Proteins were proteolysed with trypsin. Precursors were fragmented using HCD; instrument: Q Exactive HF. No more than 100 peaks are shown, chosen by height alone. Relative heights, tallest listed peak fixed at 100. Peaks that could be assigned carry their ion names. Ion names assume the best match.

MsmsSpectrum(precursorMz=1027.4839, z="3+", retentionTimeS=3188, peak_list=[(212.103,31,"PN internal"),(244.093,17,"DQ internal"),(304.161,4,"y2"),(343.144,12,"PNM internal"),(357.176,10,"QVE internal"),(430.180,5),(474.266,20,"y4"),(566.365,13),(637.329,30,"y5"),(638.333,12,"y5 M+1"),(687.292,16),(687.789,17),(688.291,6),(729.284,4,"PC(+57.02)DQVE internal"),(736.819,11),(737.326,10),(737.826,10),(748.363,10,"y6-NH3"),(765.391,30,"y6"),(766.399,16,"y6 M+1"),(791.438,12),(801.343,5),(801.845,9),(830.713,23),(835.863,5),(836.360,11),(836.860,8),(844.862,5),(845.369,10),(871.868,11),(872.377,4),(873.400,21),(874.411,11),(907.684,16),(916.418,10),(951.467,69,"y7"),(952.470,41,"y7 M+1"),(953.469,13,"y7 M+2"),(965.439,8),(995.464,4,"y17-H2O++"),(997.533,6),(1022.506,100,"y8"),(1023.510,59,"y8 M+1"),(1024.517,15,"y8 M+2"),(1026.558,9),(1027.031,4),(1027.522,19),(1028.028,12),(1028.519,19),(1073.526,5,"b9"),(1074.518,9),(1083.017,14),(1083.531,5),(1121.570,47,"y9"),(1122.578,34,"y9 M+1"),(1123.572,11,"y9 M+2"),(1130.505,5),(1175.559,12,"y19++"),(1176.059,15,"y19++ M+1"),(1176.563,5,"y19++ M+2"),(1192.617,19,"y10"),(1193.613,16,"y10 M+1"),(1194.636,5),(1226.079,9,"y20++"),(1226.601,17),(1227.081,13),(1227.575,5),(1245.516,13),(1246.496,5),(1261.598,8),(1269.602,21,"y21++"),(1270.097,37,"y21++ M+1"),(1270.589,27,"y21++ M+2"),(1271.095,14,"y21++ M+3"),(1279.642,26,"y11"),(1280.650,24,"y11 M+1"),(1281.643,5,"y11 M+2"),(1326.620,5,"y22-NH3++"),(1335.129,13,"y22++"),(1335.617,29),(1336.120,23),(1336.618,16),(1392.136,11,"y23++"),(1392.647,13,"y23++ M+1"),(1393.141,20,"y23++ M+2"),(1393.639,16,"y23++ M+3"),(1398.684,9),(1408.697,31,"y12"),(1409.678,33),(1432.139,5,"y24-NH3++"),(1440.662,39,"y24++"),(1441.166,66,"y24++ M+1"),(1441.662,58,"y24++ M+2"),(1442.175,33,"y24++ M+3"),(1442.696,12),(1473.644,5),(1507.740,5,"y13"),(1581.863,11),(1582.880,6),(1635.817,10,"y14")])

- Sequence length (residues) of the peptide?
  The peptide is 26 residues long.

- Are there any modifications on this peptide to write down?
  Yes - carbamidomethylation on C11.

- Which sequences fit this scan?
  VTPNMSTWRPC(+57.02)DQVESAVAWQYGIER (0.99)

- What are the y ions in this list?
  y2, y4, y5, y6, y7, y8, y9, y10, y11, y12, y13, y14, y19, y20, y21, y22, y23 and y24.

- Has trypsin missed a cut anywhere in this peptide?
  None were missed.

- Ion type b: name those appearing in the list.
  b9.